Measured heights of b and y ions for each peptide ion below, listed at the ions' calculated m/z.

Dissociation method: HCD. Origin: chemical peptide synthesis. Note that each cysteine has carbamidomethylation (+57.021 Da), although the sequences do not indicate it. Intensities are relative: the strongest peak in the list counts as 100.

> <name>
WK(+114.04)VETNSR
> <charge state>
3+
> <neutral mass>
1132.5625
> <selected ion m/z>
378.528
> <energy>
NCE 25
[175.119,15] "y1+"
[188.601,4] "y3++"
[215.116,2] "b2++"
[239.124,7] "y4++"
[262.151,65] "y2+"
[264.650,4] "b3++"
[329.171,5] "b4++"
[353.180,7] "y6++"
[376.194,91] "y3+"
[429.224,22] "b2+"
[474.249,16] "y7++"
[477.242,100] "y4+"
[528.293,21] "b3+"
[606.284,60] "y5+"
[657.336,15] "b4+"
[705.353,48] "y6+"
[758.383,3] "b5+"

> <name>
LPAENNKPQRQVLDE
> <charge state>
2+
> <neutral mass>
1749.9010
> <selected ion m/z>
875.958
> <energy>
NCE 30
[211.144,15] "b2+"
[263.087,8] "y2+"
[282.181,8] "b3+"
[411.224,15] "b4+"
[525.267,12] "b5+"
[574.812,4] "b10++"
[638.841,19] "b11++"
[639.310,15] "b6+"
[670.849,12] "y11++"
[688.376,77] "b12++"
[735.371,12] "y12++"
[744.918,54] "b13++"
[759.400,12] "y6+"
[767.405,38] "b7+"
[770.889,12] "y13++"
[802.431,96] "b14++"
[819.416,100] "y14++"
[887.458,4] "y7+"
[984.511,96] "y8+"
[1112.606,12] "y9+"
[1226.649,8] "y10+"
[1340.692,12] "y11+"
[1469.734,4] "y12+"
[1540.771,12] "y13+"

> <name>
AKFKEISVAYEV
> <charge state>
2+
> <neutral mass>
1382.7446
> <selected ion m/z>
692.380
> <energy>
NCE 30
[118.086,14] "y1+"
[200.139,22] "b2+"
[247.129,12] "y2+"
[487.787,23] "b9++"
[569.319,24] "b10++"
[604.345,7] "b5+"
[633.840,35] "b11++"
[717.429,24] "b6+"
[804.461,28] "b7+"
[903.530,37] "b8+"
[974.567,100] "b9+"
[1137.630,74] "b10+"
[1184.620,14] "y10+"
[1266.673,9] "b11+"

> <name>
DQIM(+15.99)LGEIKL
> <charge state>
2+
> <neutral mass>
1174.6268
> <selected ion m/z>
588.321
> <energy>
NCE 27
[132.102,4] "y1+"
[244.093,100] "b2+"
[260.197,46] "y2+"
[357.177,24] "b3+"
[373.281,17] "y3+"
[410.236,2] "y7++"
[466.778,20] "y8++"
[502.324,6] "y4+"
[504.212,23] "b4+"
[522.773,2] "b9++"
[530.807,3] "y9++"
[559.345,31] "y5+"
[617.296,10] "b5+"
[672.429,29] "y6+"
[674.318,3] "b6+"
[803.360,13] "b7+"
[819.464,56] "y7+"
[916.444,13] "b8+"
[932.549,49] "y8+"

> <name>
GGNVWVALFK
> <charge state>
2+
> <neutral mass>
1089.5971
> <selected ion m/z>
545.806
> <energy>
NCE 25
[115.050,3] "b2+"
[147.113,6] "y1+"
[229.093,35] "b3+"
[294.181,11] "y2+"
[328.162,22] "b4+"
[407.265,6] "y3+"
[431.763,2] "y7++"
[478.302,17] "y4+"
[488.784,2] "y8++"
[514.241,5] "b5+"
[577.371,33] "y5+"
[613.309,2] "b6+"
[684.346,2] "b7+"
[763.450,100] "y6+"
[797.430,2] "b8+"
[862.519,12] "y7+"
[976.561,1] "y8+"

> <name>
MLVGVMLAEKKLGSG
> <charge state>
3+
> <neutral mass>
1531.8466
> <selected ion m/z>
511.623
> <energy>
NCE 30
[163.071,7] "y2+"
[220.093,1] "y3+"
[245.132,38] "b2+"
[333.177,2] "y4+"
[344.200,4] "b3+"
[395.227,3] "y8++"
[401.222,8] "b4+"
[451.769,7] "y9++"
[461.272,5] "y5+"
[500.290,4] "b5+"
[517.289,21] "y10++"
[566.823,11] "y11++"
[589.367,8] "y6+"
[595.334,68] "y12++"
[644.868,100] "y13++"
[701.410,28] "y14++"
[718.409,10] "y7+"
[789.446,27] "y8+"
[902.531,13] "y9+"
[1033.571,11] "y10+"
[1189.661,2] "y12+"